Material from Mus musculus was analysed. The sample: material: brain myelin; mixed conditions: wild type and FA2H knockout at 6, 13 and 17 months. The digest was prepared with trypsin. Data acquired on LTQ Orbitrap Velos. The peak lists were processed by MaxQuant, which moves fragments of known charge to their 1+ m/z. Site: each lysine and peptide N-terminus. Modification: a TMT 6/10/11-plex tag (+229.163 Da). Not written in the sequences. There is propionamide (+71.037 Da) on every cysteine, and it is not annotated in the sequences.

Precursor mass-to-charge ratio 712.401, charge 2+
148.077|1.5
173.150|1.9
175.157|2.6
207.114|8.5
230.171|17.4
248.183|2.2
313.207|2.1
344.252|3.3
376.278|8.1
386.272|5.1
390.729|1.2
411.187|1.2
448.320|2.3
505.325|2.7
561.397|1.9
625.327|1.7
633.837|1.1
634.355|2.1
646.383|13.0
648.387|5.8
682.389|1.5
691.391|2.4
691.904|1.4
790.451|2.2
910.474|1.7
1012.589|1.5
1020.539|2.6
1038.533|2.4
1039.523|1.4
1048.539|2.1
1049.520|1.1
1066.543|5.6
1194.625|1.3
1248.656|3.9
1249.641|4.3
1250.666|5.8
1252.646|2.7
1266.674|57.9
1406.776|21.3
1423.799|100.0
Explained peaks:
376.278,y1
505.325,y2
634.355,y3
910.474,y5
1038.533,y6
386.272,b1
790.451,b4
1048.539,b6
1020.539,y6-H2O
1423.799,precursor
230.171,intact tag
Peptide: RQFEEEK (very likely, 90%)
Chemical formula: C57[13C]8H104N14[15N]2O19; Theoretical neutral mass: 1422.7873 Da; Backbone bonds with an ion: 5 of 6; Observed mass: 1422.787 Da